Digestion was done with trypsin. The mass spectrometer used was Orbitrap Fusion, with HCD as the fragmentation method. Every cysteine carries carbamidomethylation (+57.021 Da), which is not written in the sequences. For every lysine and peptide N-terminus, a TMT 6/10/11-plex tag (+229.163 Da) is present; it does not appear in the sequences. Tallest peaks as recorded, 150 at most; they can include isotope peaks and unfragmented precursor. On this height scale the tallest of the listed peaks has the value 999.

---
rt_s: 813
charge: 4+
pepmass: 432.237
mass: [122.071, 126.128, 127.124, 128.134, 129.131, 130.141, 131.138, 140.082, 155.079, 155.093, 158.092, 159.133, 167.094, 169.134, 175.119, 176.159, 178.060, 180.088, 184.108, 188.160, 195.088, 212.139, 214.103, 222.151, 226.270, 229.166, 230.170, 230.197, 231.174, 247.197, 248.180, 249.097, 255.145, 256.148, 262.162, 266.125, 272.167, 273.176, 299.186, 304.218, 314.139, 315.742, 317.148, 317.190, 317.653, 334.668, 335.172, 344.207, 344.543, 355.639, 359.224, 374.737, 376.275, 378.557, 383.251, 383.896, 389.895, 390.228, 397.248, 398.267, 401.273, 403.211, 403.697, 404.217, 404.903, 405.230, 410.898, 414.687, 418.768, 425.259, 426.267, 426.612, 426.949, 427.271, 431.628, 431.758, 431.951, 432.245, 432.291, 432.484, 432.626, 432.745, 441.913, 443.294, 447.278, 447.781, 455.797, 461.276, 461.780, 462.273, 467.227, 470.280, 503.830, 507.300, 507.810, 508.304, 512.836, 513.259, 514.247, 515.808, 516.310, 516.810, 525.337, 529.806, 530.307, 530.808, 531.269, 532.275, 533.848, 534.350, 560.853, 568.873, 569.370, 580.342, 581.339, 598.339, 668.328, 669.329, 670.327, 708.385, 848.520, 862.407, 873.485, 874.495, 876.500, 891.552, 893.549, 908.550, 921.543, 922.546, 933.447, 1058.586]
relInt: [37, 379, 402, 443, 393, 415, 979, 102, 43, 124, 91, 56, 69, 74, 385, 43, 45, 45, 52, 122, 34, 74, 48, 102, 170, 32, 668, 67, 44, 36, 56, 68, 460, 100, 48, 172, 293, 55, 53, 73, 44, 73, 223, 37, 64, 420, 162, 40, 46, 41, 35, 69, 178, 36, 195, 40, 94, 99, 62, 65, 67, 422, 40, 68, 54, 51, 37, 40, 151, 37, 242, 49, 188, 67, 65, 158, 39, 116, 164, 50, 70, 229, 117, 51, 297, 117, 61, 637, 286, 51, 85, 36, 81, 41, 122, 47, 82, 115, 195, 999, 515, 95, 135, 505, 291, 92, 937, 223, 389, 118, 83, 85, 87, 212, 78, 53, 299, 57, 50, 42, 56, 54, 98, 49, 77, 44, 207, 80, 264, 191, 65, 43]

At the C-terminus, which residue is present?
Arginine (R)

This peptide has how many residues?
The peptide has 14 residues.

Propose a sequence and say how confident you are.
GRPGPVAGHHQMPR
Probability: 99%
Next best: none

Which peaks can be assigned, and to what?
- 175.119: y(1)+
- 272.167: y(2)+
- 403.211: y(3)+
- 531.269: y(4)+
- 668.328: y(5)+
- 334.668: y(5)++
- 862.407: y(7)+
- 933.447: y(8)+
- 467.227: y(8)++
- 443.294: b(2)+
- 222.151: b(2)++
- 299.186: b(4)++
- 397.248: b(6)++
- 921.543: b(8)+
- 461.276: b(8)++
- 529.806: b(9)++
- 598.339: b(10)++
- 441.913: b(11)+++
- 158.092: y(1)-NH3+
- 255.145: y(2)-NH3+
- 513.259: y(4)-H2O+
- 514.247: y(4)-NH3+
- 426.267: b(2)-NH3+
- 262.162: b(3)-NH3++
- 580.342: b(4)-NH3+
- 893.549: a(8)+
- 155.079: int. PG
- 167.094: int. GH-CO
- 195.088: int. GH
- 266.125: int. HQ
- 230.170: intact tag
- 126.128: reporter ion
- 127.124: reporter ion
- 128.134: reporter ion
- 129.131: reporter ion
- 130.141: reporter ion
- 131.138: reporter ion
- 231.174: intact tag isotope
- 256.148: y(2)-NH3+ isotope
- 335.172: y(5)++ isotope
- 404.217: y(3)+ isotope
- 427.271: b(2)-NH3+ isotope
- 461.780: b(8)++ isotope
- 530.307: b(9)++ isotope
- 530.808: b(9)++ 2nd isotope
- 532.275: y(4)+ isotope
- 669.329: y(5)+ isotope
- 670.327: y(5)+ 2nd isotope
- 922.546: b(8)+ isotope